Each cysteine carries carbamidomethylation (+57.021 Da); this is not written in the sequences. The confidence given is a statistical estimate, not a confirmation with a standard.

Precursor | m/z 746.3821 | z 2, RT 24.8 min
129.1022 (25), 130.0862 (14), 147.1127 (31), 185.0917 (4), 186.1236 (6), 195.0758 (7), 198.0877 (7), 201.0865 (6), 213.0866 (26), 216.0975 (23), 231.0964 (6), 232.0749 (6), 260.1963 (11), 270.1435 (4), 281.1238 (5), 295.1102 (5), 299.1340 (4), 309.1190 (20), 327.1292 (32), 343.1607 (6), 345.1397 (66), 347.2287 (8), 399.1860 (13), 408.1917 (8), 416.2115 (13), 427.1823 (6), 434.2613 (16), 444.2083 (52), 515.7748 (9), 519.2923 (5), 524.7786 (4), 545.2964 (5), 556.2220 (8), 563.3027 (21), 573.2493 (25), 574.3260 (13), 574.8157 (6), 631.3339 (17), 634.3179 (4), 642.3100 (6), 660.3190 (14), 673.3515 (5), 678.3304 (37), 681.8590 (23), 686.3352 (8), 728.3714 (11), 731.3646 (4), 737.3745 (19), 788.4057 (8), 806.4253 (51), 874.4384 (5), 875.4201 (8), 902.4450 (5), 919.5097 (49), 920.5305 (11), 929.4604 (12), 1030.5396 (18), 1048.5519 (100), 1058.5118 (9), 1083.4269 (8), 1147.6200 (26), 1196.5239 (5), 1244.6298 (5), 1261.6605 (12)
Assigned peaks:
mz,ion
1048.5519,y9
345.1397,b3
444.2083,b4
806.4253,y7
919.5097,y8
678.3304,y6
327.1292,b3-H2O
147.1127,y1
1147.6200,y10
213.0866,b2-H2O
129.1022,y1-H2O
573.2493,b5
216.0975,int(TN)
681.8590,y12(2+)
563.3027,y5
737.3745,parent-H2O(2+)
1030.5396,y9-H2O
631.3339,y11(2+)
434.2613,y4
130.0862,y1-NH3
660.3190,y6-H2O
416.2115,a4
929.4604,b8
1261.6605,y11
260.1963,y2
515.7748,y9-H2O(2+)
686.3352,b6
556.2220,b5-NH3
347.2287,y3
198.0877,int(TN-H2O)
427.1823,b4-NH3
231.0964,b2
343.1607,int(NVE)
1244.6298,y11-NH3
545.2964,y5-H2O
673.3515,y12-NH3(2+)
524.7786,y9(2+)
Leading candidate: [+42.0106]-STNVEIKDESSLK - 99%
Precursor mass error: +2.2 ppm
Share of listed intensity explained: 81%
Cleavages seen: 12 of 12
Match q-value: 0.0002
Neutral mass: 1490.750 Da

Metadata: Digestion: trypsin. MS2 fragmentation method: HCD.